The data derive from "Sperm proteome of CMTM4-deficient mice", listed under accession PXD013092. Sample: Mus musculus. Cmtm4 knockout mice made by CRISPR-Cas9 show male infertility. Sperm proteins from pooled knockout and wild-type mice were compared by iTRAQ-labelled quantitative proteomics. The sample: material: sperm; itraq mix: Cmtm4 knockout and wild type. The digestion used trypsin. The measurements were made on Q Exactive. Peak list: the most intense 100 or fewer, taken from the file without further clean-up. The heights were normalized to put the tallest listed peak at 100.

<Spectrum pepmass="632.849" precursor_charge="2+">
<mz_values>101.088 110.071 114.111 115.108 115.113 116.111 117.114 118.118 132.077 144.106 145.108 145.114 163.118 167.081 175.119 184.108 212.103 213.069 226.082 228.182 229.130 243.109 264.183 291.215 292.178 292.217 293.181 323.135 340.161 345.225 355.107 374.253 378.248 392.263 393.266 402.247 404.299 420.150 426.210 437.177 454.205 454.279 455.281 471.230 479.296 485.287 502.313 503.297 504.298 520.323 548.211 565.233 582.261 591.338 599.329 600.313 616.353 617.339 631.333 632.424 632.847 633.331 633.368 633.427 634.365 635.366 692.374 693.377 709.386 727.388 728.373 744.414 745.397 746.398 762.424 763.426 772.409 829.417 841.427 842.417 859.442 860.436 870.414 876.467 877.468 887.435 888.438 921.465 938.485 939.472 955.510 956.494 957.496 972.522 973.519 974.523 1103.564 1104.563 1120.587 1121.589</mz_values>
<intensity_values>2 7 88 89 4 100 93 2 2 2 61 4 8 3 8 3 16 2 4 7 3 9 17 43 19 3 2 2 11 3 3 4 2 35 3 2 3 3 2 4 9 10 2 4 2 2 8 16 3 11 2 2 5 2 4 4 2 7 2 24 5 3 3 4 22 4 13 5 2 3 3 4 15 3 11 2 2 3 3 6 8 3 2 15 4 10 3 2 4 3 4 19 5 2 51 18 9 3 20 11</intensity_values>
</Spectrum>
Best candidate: [iTRAQ4plex]-FPNQNQTK[iTRAQ4plex] (confident, 99%)
Chemical formula: C50[13C]6H89N15[15N]2O16; Theoretical neutral mass: 1263.6815 Da; Share of listed intensity explained: 74%; Bonds covered: 6 of 7; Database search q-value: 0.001; Protein: Cytochrome c oxidase subunit 6B1 (Cox6b1, P56391); Protein positions: 21-28
Peak assignments:
114.111,tag reporter
115.108,tag reporter
115.113,tag reporter
116.111,tag reporter
117.114,tag reporter
118.118,tag reporter 13C
145.108,tag ion
184.108,PN-CO internal
212.103,PN internal
243.109,NQ internal
264.183,a1
291.215,y1
292.178,b1
292.217,y1 13C
293.181,b1 13C
340.161,PNQ internal
374.253,y2-H2O
392.263,y2
393.266,y2 13C
454.205,PNQN internal
502.313,y3-H2O
503.297,y3-NH3
504.298,y3-NH3 13C
520.323,y3
582.261,PNQNQ internal
616.353,y4-H2O
617.339,y4-NH3
632.847,prec 2+
744.414,y5-H2O
745.397,y5-NH3
746.398,y5-NH3 13C
762.424,y5
763.426,y5 13C
859.442,y6-NH3
876.467,y6
877.468,y6 13C
955.510,y7-H2O
956.494,y7-NH3
957.496,y7-NH3 13C
973.519,y7
974.523,y7 13C